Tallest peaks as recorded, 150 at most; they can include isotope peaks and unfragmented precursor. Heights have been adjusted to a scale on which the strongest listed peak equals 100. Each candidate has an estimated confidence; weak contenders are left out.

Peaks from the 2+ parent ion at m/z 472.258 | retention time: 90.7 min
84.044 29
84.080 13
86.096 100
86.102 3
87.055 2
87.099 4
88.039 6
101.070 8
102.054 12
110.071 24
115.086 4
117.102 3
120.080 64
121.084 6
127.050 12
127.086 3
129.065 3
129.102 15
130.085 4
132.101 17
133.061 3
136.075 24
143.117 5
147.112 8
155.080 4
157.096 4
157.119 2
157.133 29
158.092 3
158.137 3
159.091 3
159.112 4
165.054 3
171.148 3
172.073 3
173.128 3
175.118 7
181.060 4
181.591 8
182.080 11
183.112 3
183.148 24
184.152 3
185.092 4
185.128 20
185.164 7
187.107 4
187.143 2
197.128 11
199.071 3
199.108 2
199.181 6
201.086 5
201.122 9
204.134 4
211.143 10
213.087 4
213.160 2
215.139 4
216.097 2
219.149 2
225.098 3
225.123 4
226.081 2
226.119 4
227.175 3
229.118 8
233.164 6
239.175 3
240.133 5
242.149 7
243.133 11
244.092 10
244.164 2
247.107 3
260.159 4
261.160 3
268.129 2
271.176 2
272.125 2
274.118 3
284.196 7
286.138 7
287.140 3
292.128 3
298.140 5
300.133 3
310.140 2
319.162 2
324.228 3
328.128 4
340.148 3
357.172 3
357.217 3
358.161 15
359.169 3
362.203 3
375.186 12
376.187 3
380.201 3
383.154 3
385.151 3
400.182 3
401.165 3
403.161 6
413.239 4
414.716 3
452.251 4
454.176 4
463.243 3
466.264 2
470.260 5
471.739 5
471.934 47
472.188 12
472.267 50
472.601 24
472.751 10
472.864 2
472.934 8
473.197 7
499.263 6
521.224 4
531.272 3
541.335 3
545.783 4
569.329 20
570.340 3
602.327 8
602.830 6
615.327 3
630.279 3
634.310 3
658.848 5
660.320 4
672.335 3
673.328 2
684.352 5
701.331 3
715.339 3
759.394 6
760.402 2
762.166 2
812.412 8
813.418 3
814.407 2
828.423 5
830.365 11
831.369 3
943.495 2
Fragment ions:
y(1) +L	132.101
y(2) +Q	260.159
y(3) +D	375.186
y(5) +GV	531.272
y(6) +E	660.320
y(7) +V	759.394
b(2) +AL	185.128
b(3) +V	284.196
b(4) +E	413.239
b(5) +G	470.260
b(6) +V	569.329
b(7) +D	684.352
b(8) +Q	812.412
y(2)-H2O	242.149
y(2)-NH3	243.133
y(3)-H2O	357.172
y(3)-NH3	358.161
b(5)-H2O	452.251
a(2)	157.133
a(6)	541.335
int(VEG-H2O)	268.129
int(GVD)	272.125
int(VEG)	286.138
int(GVDQ)	400.182
int(EGVD)	401.165
E-H2O immonium	84.044
L/I immonium	86.096
D immonium	88.039
Q immonium	101.070
E immonium	102.054
L/I immonium iso1	87.099
a(2) iso1	158.137
int(VEG) iso1	287.140
y(3) iso1	376.187
y(7) iso1	760.402
b(8) iso1	813.418
Proposed sequence: ALVEGVDQL
Probability correct: 99%
Modified residues: none; Calculated mass: 942.5022 Da; Share of listed intensity explained: 34%; Backbone bonds with an ion: 7 of 8; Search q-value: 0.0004; Protein match: Complement C5 (C5, P01031); Species: Homo sapiens; Peptide ends: one end was not made by the enzyme

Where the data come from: The origin of the sample is Homo sapiens. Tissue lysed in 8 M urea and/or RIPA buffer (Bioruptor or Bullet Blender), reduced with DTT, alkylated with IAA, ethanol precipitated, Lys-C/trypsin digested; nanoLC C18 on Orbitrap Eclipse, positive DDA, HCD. Recorded for this sample: material: sural nerve tissue, fresh frozen; extract: RIPA buffer then 8 M urea, Bullet Blender; dose: 10000 µg tissue. The digestion used trypsin. Which instrument and fragmentation? Orbitrap Eclipse and HCD.